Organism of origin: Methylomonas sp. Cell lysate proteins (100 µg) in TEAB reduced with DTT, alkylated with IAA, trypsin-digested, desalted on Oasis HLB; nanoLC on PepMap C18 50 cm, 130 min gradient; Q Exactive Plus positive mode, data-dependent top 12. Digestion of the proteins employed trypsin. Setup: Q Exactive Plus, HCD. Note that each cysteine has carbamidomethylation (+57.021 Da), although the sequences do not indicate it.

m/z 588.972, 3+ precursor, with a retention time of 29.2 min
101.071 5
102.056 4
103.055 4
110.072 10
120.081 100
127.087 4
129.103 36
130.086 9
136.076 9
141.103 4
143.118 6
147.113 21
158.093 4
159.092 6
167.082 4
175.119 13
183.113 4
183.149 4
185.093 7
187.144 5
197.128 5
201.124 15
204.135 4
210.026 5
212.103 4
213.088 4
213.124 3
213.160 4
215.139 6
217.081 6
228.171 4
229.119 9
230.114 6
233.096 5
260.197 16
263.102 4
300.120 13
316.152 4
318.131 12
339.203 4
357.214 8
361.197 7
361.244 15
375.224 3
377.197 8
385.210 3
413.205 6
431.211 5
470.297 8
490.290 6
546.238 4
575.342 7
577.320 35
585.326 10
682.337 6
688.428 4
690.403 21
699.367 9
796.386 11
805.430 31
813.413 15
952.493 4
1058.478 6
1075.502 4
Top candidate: KVELDNNFDISETLK
ID confidence: very high
Molecular formula: C77H125N19O28
Calculated mass: 1763.8941 Da
Intensity explained: 75%
Backbone bonds with an ion: 13 of 14
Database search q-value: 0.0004
Observed mass: 1763.894 Da
Stretches of unproven order: K1-V2
Fragment ions:
101.071 5 ?
102.056 4 imm E
103.055 4 ?
110.072 10 ?
120.081 100 imm F
127.087 4 ?
129.103 36 y_1-H2O
130.086 9 y_1-NH3
136.076 9 ?
141.103 4 ?
143.118 6 ?
147.113 21 y_1
158.093 4 ?
159.092 6 ?
167.082 4 ?
175.119 13 ?
183.113 4 internal IS-H2O
183.149 4 ?
185.093 7 ?
187.144 5 internal TL-CO
197.128 5 internal TL-H2O
201.124 15 internal IS
204.135 4 ?
210.026 5 ?
212.103 4 ?
213.088 4 ?
213.124 3 ?
213.160 4 ?
215.139 6 internal TL
217.081 6 internal SE
228.171 4 b_2
229.119 9 internal VE
230.114 6 ?
233.096 5 ?
260.197 16 y_2
263.102 4 internal FD
300.120 13 internal SET-H2O
316.152 4 internal DIS
318.131 12 internal SET
339.203 4 b_3-H2O
357.214 8 b_3
361.197 7 ?
361.244 15 y_3
375.224 3 ?
377.197 8 ?
385.210 3 ?
413.205 6 ?
431.211 5 internal ISET
470.297 8 b_4
490.290 6 y_4
546.238 4 ?
575.342 7 ?
577.320 35 y_5
585.326 10 b_5
682.337 6 b_6-NH3
688.428 4 ?
690.403 21 y_6
699.367 9 b_6
796.386 11 b_7-NH3
805.430 31 y_7
813.413 15 b_7
952.493 4 y_8
1058.478 6 b_9-NH3
1075.502 4 b_9